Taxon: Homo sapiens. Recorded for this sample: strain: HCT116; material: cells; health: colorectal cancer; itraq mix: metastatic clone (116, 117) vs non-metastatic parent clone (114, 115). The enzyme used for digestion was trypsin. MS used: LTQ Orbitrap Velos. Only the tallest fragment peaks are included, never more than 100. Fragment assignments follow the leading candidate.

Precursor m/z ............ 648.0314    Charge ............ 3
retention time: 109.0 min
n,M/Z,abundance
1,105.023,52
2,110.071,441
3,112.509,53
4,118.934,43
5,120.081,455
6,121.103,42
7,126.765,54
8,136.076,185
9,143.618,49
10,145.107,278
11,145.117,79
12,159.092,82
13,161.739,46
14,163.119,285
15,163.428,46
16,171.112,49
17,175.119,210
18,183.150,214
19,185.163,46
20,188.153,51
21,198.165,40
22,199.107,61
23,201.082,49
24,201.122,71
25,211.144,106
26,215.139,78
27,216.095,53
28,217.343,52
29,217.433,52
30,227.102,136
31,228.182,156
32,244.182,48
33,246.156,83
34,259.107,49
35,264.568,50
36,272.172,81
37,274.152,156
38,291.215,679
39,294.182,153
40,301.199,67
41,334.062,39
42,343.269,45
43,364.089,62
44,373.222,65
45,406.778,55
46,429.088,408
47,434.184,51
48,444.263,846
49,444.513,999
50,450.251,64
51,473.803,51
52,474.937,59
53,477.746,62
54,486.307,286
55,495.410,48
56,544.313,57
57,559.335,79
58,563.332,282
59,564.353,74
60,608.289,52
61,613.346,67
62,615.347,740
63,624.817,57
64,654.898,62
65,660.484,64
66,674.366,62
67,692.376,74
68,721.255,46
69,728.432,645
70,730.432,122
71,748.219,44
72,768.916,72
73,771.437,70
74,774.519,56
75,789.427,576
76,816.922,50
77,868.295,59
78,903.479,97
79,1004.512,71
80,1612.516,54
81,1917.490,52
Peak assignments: 175.12 -> y1 +R; 450.25 -> y3 +FQ; 563.33 -> y4 +L; 692.38 -> y5 +E; 789.43 -> y6 +P; 903.48 -> y7 +N; 1004.51 -> y8 +T; 274.15 -> b1 +(+144.10)-E; 373.22 -> b2 +V; 486.31 -> b3 +I; 615.35 -> b4 +E; 728.43 -> b5 +L; 674.37 -> y5-H2O; 246.16 -> a1; 120.08 -> immonium F; 145.11 -> tag ion
Top candidate: (+144.10)-EVIELPLTNPELFQR
Confidence: confident, 99%
Modified residues: an iTRAQ 4-plex tag on the N-terminus | Backbone bonds with an ion: 12 of 14 | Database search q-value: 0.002 | Neutral mass: 1941.072 Da | Residues whose order the peaks leave open: P6-L7, F13-Q14